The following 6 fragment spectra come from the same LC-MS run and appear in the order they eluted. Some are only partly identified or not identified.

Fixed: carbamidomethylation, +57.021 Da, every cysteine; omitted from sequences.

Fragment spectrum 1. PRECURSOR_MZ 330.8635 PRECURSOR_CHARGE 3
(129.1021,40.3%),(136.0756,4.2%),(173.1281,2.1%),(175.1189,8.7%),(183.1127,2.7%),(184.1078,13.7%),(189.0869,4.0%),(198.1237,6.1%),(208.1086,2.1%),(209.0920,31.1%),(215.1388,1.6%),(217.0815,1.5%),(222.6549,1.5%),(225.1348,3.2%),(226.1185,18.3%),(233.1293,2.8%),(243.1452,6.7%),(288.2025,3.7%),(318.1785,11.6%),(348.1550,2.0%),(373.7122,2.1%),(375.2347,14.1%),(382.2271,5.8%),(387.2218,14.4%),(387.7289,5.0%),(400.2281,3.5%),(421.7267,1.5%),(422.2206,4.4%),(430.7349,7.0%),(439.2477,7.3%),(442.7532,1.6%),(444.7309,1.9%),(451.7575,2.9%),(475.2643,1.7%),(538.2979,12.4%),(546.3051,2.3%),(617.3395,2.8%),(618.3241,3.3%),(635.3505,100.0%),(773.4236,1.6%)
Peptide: LNKPYSIR
Conf.: secure
Elemental formula: C45H75N13O12
Measured neutral mass: 989.569 Da
Annotated peaks:
(129.1021,40.3%) <?>,(136.0756,4.2%) <Y immonium>,(173.1281,2.1%) <?>,(175.1189,8.7%) <y1>,(183.1127,2.7%) <?>,(184.1078,13.7%) <?>,(189.0869,4.0%) <?>,(198.1237,6.1%) <?>,(208.1086,2.1%) <?>,(209.0920,31.1%) <?>,(215.1388,1.6%) <?>,(217.0815,1.5%) <?>,(222.6549,1.5%) <?>,(225.1348,3.2%) <?>,(226.1185,18.3%) <?>,(233.1293,2.8%) <?>,(243.1452,6.7%) <NK internal>,(288.2025,3.7%) <y2>,(318.1785,11.6%) <y5²⁺>,(348.1550,2.0%) <PYS internal>,(373.7122,2.1%) <y6-NH3²⁺>,(375.2347,14.1%) <y3>,(382.2271,5.8%) <y6²⁺>,(387.2218,14.4%) <?>,(387.7289,5.0%) <?>,(400.2281,3.5%) <?>,(421.7267,1.5%) <?>,(422.2206,4.4%) <?>,(430.7349,7.0%) <y7-NH3²⁺>,(439.2477,7.3%) <y7²⁺>,(442.7532,1.6%) <?>,(444.7309,1.9%) <?>,(451.7575,2.9%) <?>,(475.2643,1.7%) <?>,(538.2979,12.4%) <y4>,(546.3051,2.3%) <?>,(617.3395,2.8%) <y5-H2O>,(618.3241,3.3%) <y5-NH3>,(635.3505,100.0%) <y5>,(773.4236,1.6%) <?>

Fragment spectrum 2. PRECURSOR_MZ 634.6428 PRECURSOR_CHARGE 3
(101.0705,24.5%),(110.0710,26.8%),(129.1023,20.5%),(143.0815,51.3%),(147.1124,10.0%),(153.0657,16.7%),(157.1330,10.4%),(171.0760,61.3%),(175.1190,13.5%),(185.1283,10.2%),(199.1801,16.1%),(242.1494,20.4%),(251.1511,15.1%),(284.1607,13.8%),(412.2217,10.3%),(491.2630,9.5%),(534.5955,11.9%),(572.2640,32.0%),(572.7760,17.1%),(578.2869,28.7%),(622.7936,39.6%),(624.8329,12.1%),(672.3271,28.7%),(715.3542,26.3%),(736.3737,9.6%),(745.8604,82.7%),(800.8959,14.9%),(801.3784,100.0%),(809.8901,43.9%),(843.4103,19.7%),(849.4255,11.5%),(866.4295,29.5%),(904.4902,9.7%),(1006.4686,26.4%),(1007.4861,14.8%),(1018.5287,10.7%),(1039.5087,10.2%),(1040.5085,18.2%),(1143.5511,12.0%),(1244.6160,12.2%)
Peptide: (ac)-GAIQFVTHYQHSSTQR
Conf.: secure
Elemental formula: C83H124N26O26
Measured neutral mass: 1900.907 Da
Annotated peaks:
(101.0705,24.5%) <Q immonium>,(110.0710,26.8%) <H immonium>,(129.1023,20.5%) <?>,(143.0815,51.3%) <a2>,(147.1124,10.0%) <?>,(153.0657,16.7%) <b2-H2O>,(157.1330,10.4%) <AI-CO internal>,(171.0760,61.3%) <b2>,(175.1190,13.5%) <y1>,(185.1283,10.2%) <AI internal>,(199.1801,16.1%) <?>,(242.1494,20.4%) <IQ internal>,(251.1511,15.1%) <?>,(284.1607,13.8%) <b3>,(412.2217,10.3%) <b4>,(491.2630,9.5%) <y4>,(534.5955,11.9%) <?>,(572.2640,32.0%) <y9²⁺>,(572.7760,17.1%) <?>,(578.2869,28.7%) <y5>,(622.7936,39.6%) <y10²⁺>,(624.8329,12.1%) <?>,(672.3271,28.7%) <y11²⁺>,(715.3542,26.3%) <y6>,(736.3737,9.6%) <?>,(745.8604,82.7%) <y12²⁺>,(800.8959,14.9%) <y13-H2O²⁺>,(801.3784,100.0%) <y13-NH3²⁺>,(809.8901,43.9%) <y13²⁺>,(843.4103,19.7%) <y7>,(849.4255,11.5%) <?>,(866.4295,29.5%) <y14²⁺>,(904.4902,9.7%) <?>,(1006.4686,26.4%) <y8>,(1007.4861,14.8%) <?>,(1018.5287,10.7%) <?>,(1039.5087,10.2%) <?>,(1040.5085,18.2%) <?>,(1143.5511,12.0%) <y9>,(1244.6160,12.2%) <?>

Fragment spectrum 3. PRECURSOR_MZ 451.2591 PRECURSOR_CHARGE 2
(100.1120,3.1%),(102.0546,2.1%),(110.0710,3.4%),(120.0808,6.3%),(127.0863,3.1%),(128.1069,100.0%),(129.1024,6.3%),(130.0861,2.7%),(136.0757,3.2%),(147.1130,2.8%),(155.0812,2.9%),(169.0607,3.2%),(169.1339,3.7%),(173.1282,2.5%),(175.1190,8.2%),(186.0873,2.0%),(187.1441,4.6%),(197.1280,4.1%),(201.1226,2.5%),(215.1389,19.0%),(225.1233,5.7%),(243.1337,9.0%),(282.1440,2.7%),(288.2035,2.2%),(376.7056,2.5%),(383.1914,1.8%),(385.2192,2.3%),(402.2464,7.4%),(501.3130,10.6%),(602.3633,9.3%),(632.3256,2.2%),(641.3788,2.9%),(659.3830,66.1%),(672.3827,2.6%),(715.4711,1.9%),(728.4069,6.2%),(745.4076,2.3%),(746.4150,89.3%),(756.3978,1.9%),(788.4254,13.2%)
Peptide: (ac)-ISGTVNIR
Conf.: secure
Elemental formula: C38H68N12O13
Measured neutral mass: 900.504 Da
Annotated peaks:
(100.1120,3.1%) <?>,(102.0546,2.1%) <?>,(110.0710,3.4%) <?>,(120.0808,6.3%) <?>,(127.0863,3.1%) <?>,(128.1069,100.0%) <a1>,(129.1024,6.3%) <?>,(130.0861,2.7%) <?>,(136.0757,3.2%) <?>,(147.1130,2.8%) <?>,(155.0812,2.9%) <?>,(169.0607,3.2%) <?>,(169.1339,3.7%) <?>,(173.1282,2.5%) <TV-CO internal>,(175.1190,8.2%) <y1>,(186.0873,2.0%) <?>,(187.1441,4.6%) <?>,(197.1280,4.1%) <?>,(201.1226,2.5%) <TV internal>,(215.1389,19.0%) <a2>,(225.1233,5.7%) <b2-H2O>,(243.1337,9.0%) <b2>,(282.1440,2.7%) <b3-H2O>,(288.2035,2.2%) <y2>,(376.7056,2.5%) <?>,(383.1914,1.8%) <b4-H2O>,(385.2192,2.3%) <y3-NH3>,(402.2464,7.4%) <y3>,(501.3130,10.6%) <y4>,(602.3633,9.3%) <y5>,(632.3256,2.2%) <?>,(641.3788,2.9%) <y6-H2O>,(659.3830,66.1%) <y6>,(672.3827,2.6%) <?>,(715.4711,1.9%) <?>,(728.4069,6.2%) <y7-H2O>,(745.4076,2.3%) <?>,(746.4150,89.3%) <y7>,(756.3978,1.9%) <?>,(788.4254,13.2%) <?>

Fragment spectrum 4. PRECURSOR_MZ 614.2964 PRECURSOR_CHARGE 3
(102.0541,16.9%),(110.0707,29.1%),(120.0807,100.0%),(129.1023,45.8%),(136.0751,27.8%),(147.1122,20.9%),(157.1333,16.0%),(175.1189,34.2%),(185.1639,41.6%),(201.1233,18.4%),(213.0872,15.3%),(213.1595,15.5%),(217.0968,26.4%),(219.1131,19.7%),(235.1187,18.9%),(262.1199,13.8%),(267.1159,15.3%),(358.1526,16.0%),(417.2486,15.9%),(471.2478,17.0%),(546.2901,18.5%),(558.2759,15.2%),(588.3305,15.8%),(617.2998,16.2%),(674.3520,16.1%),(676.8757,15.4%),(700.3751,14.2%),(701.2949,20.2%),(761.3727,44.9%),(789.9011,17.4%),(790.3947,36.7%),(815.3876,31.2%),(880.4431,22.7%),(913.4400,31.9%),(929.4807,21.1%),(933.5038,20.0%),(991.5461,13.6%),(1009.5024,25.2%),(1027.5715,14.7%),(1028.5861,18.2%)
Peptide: FN(deam)PHVHVEYEWNLR
Conf.: favoured
Other candidates: FNPHVHVEYEWNLR as its M+1 isotope (outside chance)
Deamidation and a 13C precursor both add about 1 Da.
Measured neutral mass: 1839.867 Da
Annotated peaks (top candidate):
(102.0541,16.9%) <E immonium>,(110.0707,29.1%) <H immonium>,(120.0807,100.0%) <F immonium>,(129.1023,45.8%) <?>,(136.0751,27.8%) <Y immonium>,(147.1122,20.9%) <?>,(157.1333,16.0%) <?>,(175.1189,34.2%) <y1>,(185.1639,41.6%) <?>,(201.1233,18.4%) <?>,(213.0872,15.3%) <?>,(213.1595,15.5%) <?>,(217.0968,26.4%) <?>,(219.1131,19.7%) <?>,(235.1187,18.9%) <?>,(262.1199,13.8%) <?>,(267.1159,15.3%) <?>,(358.1526,16.0%) <?>,(417.2486,15.9%) <?>,(471.2478,17.0%) <PHVH internal>,(546.2901,18.5%) <?>,(558.2759,15.2%) <?>,(588.3305,15.8%) <y4>,(617.2998,16.2%) <?>,(674.3520,16.1%) <?>,(676.8757,15.4%) <?>,(700.3751,14.2%) <?>,(701.2949,20.2%) <?>,(761.3727,44.9%) <?>,(789.9011,17.4%) <y12²⁺>,(790.3947,36.7%) <?>,(815.3876,31.2%) <b7-NH3>,(880.4431,22.7%) <y6>,(913.4400,31.9%) <?>,(929.4807,21.1%) <?>,(933.5038,20.0%) <?>,(991.5461,13.6%) <?>,(1009.5024,25.2%) <?>,(1027.5715,14.7%) <?>,(1028.5861,18.2%) <?>

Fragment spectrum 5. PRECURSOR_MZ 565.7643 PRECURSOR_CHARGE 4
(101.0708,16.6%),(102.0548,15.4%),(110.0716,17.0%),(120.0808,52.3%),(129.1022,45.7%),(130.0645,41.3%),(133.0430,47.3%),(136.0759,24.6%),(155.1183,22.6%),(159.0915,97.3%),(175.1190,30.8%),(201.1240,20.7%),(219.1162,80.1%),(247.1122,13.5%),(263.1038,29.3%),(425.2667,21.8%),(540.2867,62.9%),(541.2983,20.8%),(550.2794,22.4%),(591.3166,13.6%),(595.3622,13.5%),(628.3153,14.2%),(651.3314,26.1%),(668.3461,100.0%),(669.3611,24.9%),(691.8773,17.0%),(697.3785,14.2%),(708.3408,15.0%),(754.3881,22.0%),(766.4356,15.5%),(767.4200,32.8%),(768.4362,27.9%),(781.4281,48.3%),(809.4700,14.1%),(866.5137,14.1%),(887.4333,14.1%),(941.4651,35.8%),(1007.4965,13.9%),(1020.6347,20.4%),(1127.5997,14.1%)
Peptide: M(ox)VDDGSGKVEVWCIQDLHR
Conf.: probable
Elemental formula: C95H150N28O32S2
Measured neutral mass: 2259.028 Da
Annotated peaks:
(101.0708,16.6%) <Q immonium>,(102.0548,15.4%) <E immonium>,(110.0716,17.0%) <H immonium>,(120.0808,52.3%) <?>,(129.1022,45.7%) <?>,(130.0645,41.3%) <?>,(133.0430,47.3%) <C(cam) immonium>,(136.0759,24.6%) <?>,(155.1183,22.6%) <?>,(159.0915,97.3%) <W immonium>,(175.1190,30.8%) <y1>,(201.1240,20.7%) <?>,(219.1162,80.1%) <a2>,(247.1122,13.5%) <b2>,(263.1038,29.3%) <?>,(425.2667,21.8%) <y3>,(540.2867,62.9%) <y4>,(541.2983,20.8%) <?>,(550.2794,22.4%) <?>,(591.3166,13.6%) <?>,(595.3622,13.5%) <?>,(628.3153,14.2%) <?>,(651.3314,26.1%) <y5-NH3>,(668.3461,100.0%) <y5>,(669.3611,24.9%) <?>,(691.8773,17.0%) <?>,(697.3785,14.2%) <?>,(708.3408,15.0%) <?>,(754.3881,22.0%) <?>,(766.4356,15.5%) <?>,(767.4200,32.8%) <?>,(768.4362,27.9%) <?>,(781.4281,48.3%) <y6>,(809.4700,14.1%) <?>,(866.5137,14.1%) <?>,(887.4333,14.1%) <?>,(941.4651,35.8%) <y7>,(1007.4965,13.9%) <?>,(1020.6347,20.4%) <?>,(1127.5997,14.1%) <?>

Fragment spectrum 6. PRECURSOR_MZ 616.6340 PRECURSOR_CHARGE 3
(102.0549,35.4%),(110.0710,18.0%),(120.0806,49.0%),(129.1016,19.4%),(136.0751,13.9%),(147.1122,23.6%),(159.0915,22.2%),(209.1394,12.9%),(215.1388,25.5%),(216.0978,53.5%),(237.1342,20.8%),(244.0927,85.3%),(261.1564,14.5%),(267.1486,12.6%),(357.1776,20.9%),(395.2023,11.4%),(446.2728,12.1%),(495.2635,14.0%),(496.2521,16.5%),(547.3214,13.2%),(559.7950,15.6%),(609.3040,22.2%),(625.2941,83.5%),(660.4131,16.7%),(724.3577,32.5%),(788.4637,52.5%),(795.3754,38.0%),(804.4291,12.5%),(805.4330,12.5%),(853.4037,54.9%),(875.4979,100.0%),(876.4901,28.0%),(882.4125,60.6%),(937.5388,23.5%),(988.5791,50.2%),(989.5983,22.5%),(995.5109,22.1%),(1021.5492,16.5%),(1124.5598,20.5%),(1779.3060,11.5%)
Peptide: HVSATEVELSWNSFNK
Conf.: secure
Elemental formula: C82H122N22O27
Measured neutral mass: 1846.880 Da
Annotated peaks:
(102.0549,35.4%) <E immonium>,(110.0710,18.0%) <H immonium>,(120.0806,49.0%) <F immonium>,(129.1016,19.4%) <y1-H2O>,(136.0751,13.9%) <?>,(147.1122,23.6%) <y1>,(159.0915,22.2%) <W immonium>,(209.1394,12.9%) <a2>,(215.1388,25.5%) <?>,(216.0978,53.5%) <?>,(237.1342,20.8%) <b2>,(244.0927,85.3%) <?>,(261.1564,14.5%) <y2>,(267.1486,12.6%) <?>,(357.1776,20.9%) <?>,(395.2023,11.4%) <b4>,(446.2728,12.1%) <?>,(495.2635,14.0%) <y4>,(496.2521,16.5%) <b5>,(547.3214,13.2%) <?>,(559.7950,15.6%) <?>,(609.3040,22.2%) <y5>,(625.2941,83.5%) <b6>,(660.4131,16.7%) <?>,(724.3577,32.5%) <b7>,(788.4637,52.5%) <?>,(795.3754,38.0%) <y6>,(804.4291,12.5%) <?>,(805.4330,12.5%) <?>,(853.4037,54.9%) <b8>,(875.4979,100.0%) <?>,(876.4901,28.0%) <?>,(882.4125,60.6%) <y7>,(937.5388,23.5%) <?>,(988.5791,50.2%) <?>,(989.5983,22.5%) <?>,(995.5109,22.1%) <y8>,(1021.5492,16.5%) <?>,(1124.5598,20.5%) <?>,(1779.3060,11.5%) <?>

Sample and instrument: The origin of the sample is Homo sapiens. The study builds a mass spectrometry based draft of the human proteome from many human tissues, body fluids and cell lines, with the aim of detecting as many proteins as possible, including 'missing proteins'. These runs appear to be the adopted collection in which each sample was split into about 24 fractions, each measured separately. The peptides come from proteins digested with trypsin. The data were collected using HCD fragmentation.